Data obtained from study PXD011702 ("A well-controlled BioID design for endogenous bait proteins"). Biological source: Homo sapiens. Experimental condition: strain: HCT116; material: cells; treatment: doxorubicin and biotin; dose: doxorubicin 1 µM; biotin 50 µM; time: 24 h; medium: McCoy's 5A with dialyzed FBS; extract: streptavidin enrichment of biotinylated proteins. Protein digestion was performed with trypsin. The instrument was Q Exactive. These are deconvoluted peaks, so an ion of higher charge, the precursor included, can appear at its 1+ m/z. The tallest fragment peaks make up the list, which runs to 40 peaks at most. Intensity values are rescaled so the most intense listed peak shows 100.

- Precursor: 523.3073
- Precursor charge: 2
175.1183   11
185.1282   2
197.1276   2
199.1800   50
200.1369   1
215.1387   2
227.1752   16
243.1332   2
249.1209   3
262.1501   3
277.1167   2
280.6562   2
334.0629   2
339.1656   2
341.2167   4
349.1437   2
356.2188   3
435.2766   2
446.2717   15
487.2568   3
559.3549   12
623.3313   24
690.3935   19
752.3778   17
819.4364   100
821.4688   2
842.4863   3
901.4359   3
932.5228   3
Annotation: {"y(1)": 175.1183, "y(2)": 262.1501, "y(4)": 446.2717, "y(5)": 559.3549, "y(6)": 690.3935, "y(7)": 819.4364, "y(8)": 932.5228, "b(2)": 227.1752, "b(3)": 356.2188, "b(4)": 487.2568, "a(2)": 199.1800, "int. LA": 185.1282, "int. IE-28": 215.1387, "int. IE": 243.1332}
ID: LIEMLAISR
Reliability: very high, 99%
PTMs: none; Chemical formula: C46H84N12O13S; Calculated monoisotopic mass: 1044.6002 Da; Precursor error: -0.1 ppm; Intensity explained: 77%; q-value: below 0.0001; Source protein: Mediator of RNA polymerase II transcription subunit 4 (MED4, Q9NPJ6); Location: 44-52; Precursor neutral mass: 1044.600 Da; Peptide ends: one end was not made by the enzyme